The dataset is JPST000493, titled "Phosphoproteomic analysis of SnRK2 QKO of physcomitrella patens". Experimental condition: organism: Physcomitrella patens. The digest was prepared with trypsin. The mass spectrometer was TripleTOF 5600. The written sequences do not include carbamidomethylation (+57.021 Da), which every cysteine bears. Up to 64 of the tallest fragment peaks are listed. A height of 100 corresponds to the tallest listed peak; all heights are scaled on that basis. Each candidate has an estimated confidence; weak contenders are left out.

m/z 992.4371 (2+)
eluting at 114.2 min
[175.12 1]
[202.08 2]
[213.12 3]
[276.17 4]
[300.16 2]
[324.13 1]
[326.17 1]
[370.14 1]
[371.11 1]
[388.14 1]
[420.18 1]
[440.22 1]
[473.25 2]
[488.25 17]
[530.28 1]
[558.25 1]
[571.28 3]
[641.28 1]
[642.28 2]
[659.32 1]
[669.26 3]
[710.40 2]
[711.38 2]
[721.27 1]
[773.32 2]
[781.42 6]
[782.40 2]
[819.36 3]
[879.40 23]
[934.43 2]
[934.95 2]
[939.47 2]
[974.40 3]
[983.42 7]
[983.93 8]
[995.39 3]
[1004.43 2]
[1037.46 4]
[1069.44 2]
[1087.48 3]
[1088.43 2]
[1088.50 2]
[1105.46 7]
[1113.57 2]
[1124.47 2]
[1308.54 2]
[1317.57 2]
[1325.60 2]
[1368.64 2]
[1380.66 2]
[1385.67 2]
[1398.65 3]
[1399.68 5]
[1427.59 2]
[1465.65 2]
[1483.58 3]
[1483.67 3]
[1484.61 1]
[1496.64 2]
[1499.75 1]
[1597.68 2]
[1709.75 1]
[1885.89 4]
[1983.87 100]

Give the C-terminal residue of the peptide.
That is arginine (R).

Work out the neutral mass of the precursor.
(m/z − 1.00728) × 2 = 1982.860 Da.

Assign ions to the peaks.
175.12 is y1 +R, 276.17 is y2 +T, 488.25 is y4 +PD, 669.26 is y5 +T[Phospho], 879.40 is y7 +PL, 1037.46 is y9 +GT, 1483.67 is y14, 558.25 is b6, 1004.43 is b11, 1105.46 is b12 +T, 1496.64 is b15 +PLT[Phospho], 571.28 is y5-H3PO4, 781.42 is y7-H3PO4, 939.47 is y9-H3PO4, 1113.57 is y11-H3PO4, 1308.54 is y12-NH3, 1385.67 is y14-H3PO4, 1465.65 is y14-H2O, 370.14 is b4-H2O, 641.28 is b7-H2O, 642.28 is b7-NH3, 1087.48 is b12-H2O, 1088.43 is b12-NH3, 1398.65 is b15-H3PO4, 983.42 is precursor-H2O++, 983.93 is precursor-NH3++, 1983.87 is precursor

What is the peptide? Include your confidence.
NSGELGTNSSGTPLT[Phospho]PDTR
ID confidence: 99%